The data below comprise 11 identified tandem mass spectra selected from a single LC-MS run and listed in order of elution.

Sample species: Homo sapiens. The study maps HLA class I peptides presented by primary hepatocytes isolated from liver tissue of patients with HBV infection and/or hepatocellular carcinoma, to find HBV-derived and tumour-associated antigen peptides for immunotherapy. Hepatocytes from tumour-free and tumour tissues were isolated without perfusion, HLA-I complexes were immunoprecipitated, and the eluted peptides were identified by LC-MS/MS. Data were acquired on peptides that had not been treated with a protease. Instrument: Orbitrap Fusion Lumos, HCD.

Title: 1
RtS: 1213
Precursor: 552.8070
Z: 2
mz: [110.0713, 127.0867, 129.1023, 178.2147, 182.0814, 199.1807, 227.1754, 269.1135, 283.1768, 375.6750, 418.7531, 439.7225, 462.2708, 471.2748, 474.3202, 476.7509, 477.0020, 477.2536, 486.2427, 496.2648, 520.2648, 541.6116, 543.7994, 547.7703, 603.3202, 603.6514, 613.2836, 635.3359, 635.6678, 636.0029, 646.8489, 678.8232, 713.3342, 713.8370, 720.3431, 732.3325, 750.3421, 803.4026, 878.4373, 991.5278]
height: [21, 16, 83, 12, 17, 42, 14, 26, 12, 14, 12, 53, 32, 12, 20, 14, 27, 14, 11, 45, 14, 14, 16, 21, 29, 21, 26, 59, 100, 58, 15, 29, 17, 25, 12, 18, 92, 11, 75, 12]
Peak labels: 182.0814 -> y1 +Y; 269.1135 -> y2 +S; 613.2836 -> y5 +SKE; 750.3421 -> y6 +H; 375.6750 -> y6(2+); 878.4373 -> y7 +K; 439.7225 -> y7(2+); 991.5278 -> y8 +L; 496.2648 -> y8(2+); 227.1754 -> b2 +IL; 418.7531 -> b7(2+); 462.2708 -> b8(2+) +S; 732.3325 -> y6-18; 474.3202 -> b4-18; 199.1807 -> a2; 543.7994 -> prec-18(2+); 110.0713 -> immonium H
Likeliest peptide: ILKHSKESY, 99%
Modified residues: none
Backbone bonds with an ion: 6 of 8
Order not fixed by the main ion series: S5-E7

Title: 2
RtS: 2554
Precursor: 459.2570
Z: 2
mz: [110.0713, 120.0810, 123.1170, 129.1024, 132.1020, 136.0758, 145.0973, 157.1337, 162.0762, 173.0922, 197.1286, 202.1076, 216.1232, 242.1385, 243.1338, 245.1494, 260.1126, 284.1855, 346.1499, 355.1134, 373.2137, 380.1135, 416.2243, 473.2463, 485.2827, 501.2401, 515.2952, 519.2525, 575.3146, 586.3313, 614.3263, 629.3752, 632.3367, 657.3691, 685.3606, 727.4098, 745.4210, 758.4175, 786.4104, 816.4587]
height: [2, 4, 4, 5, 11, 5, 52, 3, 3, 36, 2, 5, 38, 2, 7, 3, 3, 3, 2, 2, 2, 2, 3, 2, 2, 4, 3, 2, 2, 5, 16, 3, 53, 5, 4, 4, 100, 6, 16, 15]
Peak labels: 132.1020 -> y1 +L; 575.3146 -> y5; 632.3367 -> y6 +G; 745.4210 -> y7 +L; 373.2137 -> y7(2+); 816.4587 -> y8 +A; 173.0922 -> b2 +TA; 586.3313 -> b6; 657.3691 -> b7 +A; 786.4104 -> b8 +E; 243.1338 -> y2-18; 614.3263 -> y6-18; 727.4098 -> y7-18; 145.0973 -> a2; 629.3752 -> a7; 758.4175 -> a8
Likeliest peptide: TALGRSAEL, 99%
Modified residues: none
Backbone bonds with an ion: 7 of 8
Order not fixed by the main ion series: R5-S6

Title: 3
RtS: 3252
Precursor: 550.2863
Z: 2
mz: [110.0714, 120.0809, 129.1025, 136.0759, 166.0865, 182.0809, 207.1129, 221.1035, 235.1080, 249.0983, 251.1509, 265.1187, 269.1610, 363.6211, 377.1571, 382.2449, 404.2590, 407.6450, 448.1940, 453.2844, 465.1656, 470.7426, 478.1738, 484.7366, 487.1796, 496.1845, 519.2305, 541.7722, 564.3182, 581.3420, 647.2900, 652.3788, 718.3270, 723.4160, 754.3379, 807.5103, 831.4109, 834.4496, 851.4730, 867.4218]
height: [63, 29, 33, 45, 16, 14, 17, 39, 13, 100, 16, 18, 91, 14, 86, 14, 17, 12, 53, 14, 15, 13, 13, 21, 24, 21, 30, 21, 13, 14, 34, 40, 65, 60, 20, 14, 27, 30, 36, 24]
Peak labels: 269.1610 -> y2 +HL; 382.2449 -> y3 +L; 453.2844 -> y4 +A; 581.3420 -> y5 +Q; 652.3788 -> y6 +A; 723.4160 -> y7 +A; 851.4730 -> y8 +Q; 249.0983 -> b2 +(-17.03)-QH; 377.1571 -> b3 +Q; 448.1940 -> b4 +A; 519.2305 -> b5 +A; 647.2900 -> b6 +Q; 718.3270 -> b7 +A; 831.4109 -> b8 +L; 484.7366 -> b9(2+) +H; 251.1509 -> y2-18; 564.3182 -> y5-17; 834.4496 -> y8-17; 221.1035 -> a2; 541.7722 -> prec-17(2+); 110.0714 -> immonium H
Likeliest peptide: (-17.03)-QHQAAQALHL, 99%
Modified residues: cyclisation to pyroglutamate on the N-terminus
Backbone bonds with an ion: 8 of 9
Order not fixed by the main ion series: Q1-H2

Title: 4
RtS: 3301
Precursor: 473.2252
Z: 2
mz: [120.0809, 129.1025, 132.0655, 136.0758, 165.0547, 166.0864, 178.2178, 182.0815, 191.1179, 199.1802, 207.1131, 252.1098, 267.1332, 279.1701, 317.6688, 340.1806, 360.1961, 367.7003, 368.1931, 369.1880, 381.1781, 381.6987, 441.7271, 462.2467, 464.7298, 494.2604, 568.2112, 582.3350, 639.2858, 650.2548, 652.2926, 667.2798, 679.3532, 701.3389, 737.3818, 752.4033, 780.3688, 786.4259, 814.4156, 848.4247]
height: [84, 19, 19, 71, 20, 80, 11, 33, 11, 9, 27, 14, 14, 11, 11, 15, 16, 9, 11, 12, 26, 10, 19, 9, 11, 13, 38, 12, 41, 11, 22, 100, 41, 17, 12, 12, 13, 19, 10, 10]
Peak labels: 166.0864 -> y1 +F; 279.1701 -> y2 +I; 252.1098 -> b2 +NH; 568.2112 -> b6; 667.2798 -> b7 +V; 780.3688 -> b8 +I; 650.2548 -> b7-17; 639.2858 -> a7; 120.0809 -> immonium F
Likeliest peptide: NHDSGGVIF, 99%
Modified residues: none
Backbone bonds with an ion: 4 of 8
Order not fixed by the main ion series: N1-H2, D3-G6

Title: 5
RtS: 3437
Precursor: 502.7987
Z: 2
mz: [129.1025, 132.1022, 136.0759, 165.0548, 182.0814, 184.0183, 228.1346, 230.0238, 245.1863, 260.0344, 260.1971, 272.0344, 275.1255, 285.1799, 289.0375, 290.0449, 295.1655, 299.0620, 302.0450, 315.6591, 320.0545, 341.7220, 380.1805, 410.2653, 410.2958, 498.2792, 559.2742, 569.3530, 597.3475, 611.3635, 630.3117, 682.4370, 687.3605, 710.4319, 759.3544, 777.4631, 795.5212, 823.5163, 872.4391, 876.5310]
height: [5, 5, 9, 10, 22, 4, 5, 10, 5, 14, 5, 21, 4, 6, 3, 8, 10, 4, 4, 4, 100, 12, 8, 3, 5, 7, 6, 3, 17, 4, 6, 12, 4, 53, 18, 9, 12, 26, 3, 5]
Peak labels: 182.0814 -> y1 +Y; 295.1655 -> y2 +I; 777.4631 -> y6; 876.5310 -> y7 +V; 228.1346 -> b3 +GAV; 498.2792 -> b5 +NR; 597.3475 -> b6 +V; 710.4319 -> b7 +I; 823.5163 -> b8 +I; 569.3530 -> a6; 682.4370 -> a7; 795.5212 -> a8; 136.0759 -> immonium Y
Likeliest peptide: GAVNRVIIY, 99%
Modified residues: none
Backbone bonds with an ion: 6 of 8
Order not fixed by the main ion series: G1-A2, N4-R5

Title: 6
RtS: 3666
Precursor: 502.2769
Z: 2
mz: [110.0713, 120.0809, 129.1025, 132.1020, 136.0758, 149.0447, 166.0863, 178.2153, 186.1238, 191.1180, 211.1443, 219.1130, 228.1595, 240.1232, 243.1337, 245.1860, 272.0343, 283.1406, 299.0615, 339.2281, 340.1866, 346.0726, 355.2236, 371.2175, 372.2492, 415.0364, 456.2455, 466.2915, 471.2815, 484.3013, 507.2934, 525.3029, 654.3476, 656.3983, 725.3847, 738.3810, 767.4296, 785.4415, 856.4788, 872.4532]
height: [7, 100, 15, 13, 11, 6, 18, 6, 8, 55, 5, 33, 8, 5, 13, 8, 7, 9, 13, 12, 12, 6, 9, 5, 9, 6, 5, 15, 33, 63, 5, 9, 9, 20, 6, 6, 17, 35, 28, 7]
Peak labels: 132.1020 -> y1 +L; 471.2815 -> y4 +PLE; 656.3983 -> y6 +GK; 785.4415 -> y7 +E; 856.4788 -> y8 +A; 219.1130 -> b2 +FA; 872.4532 -> b8; 243.1337 -> y2-18; 767.4296 -> y7-18; 191.1180 -> a2; 186.1238 -> internal-GK; 211.1443 -> internal-PL; 340.1866 -> internal-PLE; 120.0809 -> immonium F
Likeliest peptide: FAEGKPLEL, 99%
Modified residues: none
Backbone bonds with an ion: 5 of 8
Order not fixed by the main ion series: G4-K5, P6-E8

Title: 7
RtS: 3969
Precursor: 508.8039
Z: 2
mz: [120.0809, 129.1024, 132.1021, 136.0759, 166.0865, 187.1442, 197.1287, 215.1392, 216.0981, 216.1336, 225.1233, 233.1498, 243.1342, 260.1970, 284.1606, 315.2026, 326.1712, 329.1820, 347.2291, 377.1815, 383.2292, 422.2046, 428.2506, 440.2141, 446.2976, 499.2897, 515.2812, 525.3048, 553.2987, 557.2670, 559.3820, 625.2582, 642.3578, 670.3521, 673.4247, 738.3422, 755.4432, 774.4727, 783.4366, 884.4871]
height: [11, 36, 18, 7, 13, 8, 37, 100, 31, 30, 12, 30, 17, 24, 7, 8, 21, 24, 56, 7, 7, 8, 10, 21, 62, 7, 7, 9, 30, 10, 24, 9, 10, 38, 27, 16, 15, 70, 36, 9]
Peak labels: 132.1021 -> y1 +L; 260.1970 -> y2 +K; 347.2291 -> y3 +S; 446.2976 -> y4 +V; 559.3820 -> y5 +I; 673.4247 -> y6 +N; 774.4727 -> y7 +T; 243.1342 -> b2 +EI; 225.1233 -> b2-18; 326.1712 -> b3-18; 440.2141 -> b4-18; 553.2987 -> b5-18; 215.1392 -> a2; 216.0981 -> internal-TN; 216.1336 -> internal-SK; 315.2026 -> internal-VSK; 329.1820 -> internal-ITN; 428.2506 -> internal-TNIV
Likeliest peptide: EITNIVSKL, 99%
Modified residues: none
Backbone bonds with an ion: 7 of 8
Order not fixed by the main ion series: E1-I2

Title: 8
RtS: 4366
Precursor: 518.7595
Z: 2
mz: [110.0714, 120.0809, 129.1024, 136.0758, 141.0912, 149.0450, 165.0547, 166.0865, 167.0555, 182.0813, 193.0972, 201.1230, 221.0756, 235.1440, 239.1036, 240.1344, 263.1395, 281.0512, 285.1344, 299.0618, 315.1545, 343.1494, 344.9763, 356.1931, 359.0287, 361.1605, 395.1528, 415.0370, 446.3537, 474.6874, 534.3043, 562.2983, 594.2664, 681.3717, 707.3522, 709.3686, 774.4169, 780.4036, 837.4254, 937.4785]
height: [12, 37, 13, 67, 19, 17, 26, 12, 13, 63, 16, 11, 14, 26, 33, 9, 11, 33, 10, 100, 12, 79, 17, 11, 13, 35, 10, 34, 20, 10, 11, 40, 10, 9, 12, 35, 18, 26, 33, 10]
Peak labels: 182.0813 -> y1 +Y; 239.1036 -> y2 +G; 594.2664 -> y5 +HFA; 707.3522 -> y6 +L; 562.2983 -> b5-18; 709.3686 -> b6-18; 780.4036 -> b7-18; 837.4254 -> b8-18; 110.0714 -> immonium H; 120.0809 -> immonium F; 136.0758 -> immonium Y
Likeliest peptide: ESILHFAGY, 99%
Modified residues: none
Backbone bonds with an ion: 4 of 8
Order not fixed by the main ion series: E1-I3, H5-A7

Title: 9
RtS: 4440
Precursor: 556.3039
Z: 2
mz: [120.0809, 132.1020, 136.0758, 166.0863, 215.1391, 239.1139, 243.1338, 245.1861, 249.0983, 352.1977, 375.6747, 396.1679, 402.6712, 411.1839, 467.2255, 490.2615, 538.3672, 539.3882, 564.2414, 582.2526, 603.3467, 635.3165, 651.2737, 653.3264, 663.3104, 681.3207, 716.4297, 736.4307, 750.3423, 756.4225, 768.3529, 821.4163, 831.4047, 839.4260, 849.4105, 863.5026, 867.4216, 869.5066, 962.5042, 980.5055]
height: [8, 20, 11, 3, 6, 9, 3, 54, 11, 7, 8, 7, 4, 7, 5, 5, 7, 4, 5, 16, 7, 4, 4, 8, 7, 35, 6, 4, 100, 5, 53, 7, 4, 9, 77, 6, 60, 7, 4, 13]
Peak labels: 132.1020 -> y1 +L; 245.1861 -> y2 +L; 239.1139 -> b2 +TH; 352.1977 -> b3 +L; 467.2255 -> b4 +D; 582.2526 -> b5 +D; 681.3207 -> b6 +V; 768.3529 -> b7 +S; 867.4216 -> b8 +V; 980.5055 -> b9 +L; 564.2414 -> b5-18; 663.3104 -> b6-18; 750.3423 -> b7-18; 375.6747 -> b7-18(2+); 849.4105 -> b8-18; 653.3264 -> a6; 839.4260 -> a8
Likeliest peptide: THLDDVSVLL, 99%
Modified residues: none
Backbone bonds with an ion: 8 of 9
Order not fixed by the main ion series: T1-H2

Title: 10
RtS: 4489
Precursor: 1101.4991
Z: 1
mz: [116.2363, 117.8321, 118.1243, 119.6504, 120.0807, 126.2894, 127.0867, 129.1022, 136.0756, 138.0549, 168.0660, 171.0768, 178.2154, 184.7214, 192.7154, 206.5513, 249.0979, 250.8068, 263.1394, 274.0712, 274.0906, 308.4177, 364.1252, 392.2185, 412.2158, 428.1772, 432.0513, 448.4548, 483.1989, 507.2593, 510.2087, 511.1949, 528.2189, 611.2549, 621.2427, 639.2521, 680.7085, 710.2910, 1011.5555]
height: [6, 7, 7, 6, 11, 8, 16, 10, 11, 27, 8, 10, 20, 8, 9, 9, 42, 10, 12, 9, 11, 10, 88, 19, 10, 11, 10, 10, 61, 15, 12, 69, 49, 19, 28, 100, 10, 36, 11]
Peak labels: 392.2185 -> y3 +PYL; 249.0979 -> b2 +(-17.03)-QH; 364.1252 -> b3 +D; 511.1949 -> b4 +F; 639.2521 -> b5 +Q; 710.2910 -> b6 +A; 621.2427 -> b5-18; 483.1989 -> a4; 611.2549 -> a5; 528.2189 -> internal-HDFQ; 120.0807 -> immonium F; 136.0756 -> immonium Y
Likeliest peptide: (-17.03)-QHDFQAPYL, 99%
Modified residues: cyclisation to pyroglutamate on the N-terminus
Backbone bonds with an ion: 5 of 8
Order not fixed by the main ion series: Q1-H2, P7-L9

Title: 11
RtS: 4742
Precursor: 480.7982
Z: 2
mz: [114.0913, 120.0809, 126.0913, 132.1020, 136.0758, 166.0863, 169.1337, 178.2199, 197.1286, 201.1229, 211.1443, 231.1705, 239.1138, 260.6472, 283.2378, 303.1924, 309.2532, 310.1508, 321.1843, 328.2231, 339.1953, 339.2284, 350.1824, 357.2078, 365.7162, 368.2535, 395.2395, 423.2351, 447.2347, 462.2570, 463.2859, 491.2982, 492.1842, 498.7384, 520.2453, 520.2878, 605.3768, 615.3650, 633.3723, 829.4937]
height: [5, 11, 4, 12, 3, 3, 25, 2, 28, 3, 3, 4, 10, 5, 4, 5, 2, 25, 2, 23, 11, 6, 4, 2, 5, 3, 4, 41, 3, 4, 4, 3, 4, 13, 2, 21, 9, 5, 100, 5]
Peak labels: 132.1020 -> y1 +I; 231.1705 -> y2 +V; 328.2231 -> y3 +P; 239.1138 -> b2 +TH; 310.1508 -> b3 +A; 423.2351 -> b4 +L; 520.2878 -> b5 +P; 260.6472 -> b5(2+); 633.3723 -> b6 +I; 365.7162 -> b7(2+) +P; 829.4937 -> b8 +V; 114.0913 -> y1-18; 615.3650 -> b6-18; 395.2395 -> a4; 605.3768 -> a6; 169.1337 -> internal-PV-28; 197.1286 -> internal-PV; 211.1443 -> internal-LP
Likeliest peptide: THALPIPVI, 99%
Modified residues: none
Backbone bonds with an ion: 7 of 8
Order not fixed by the main ion series: T1-H2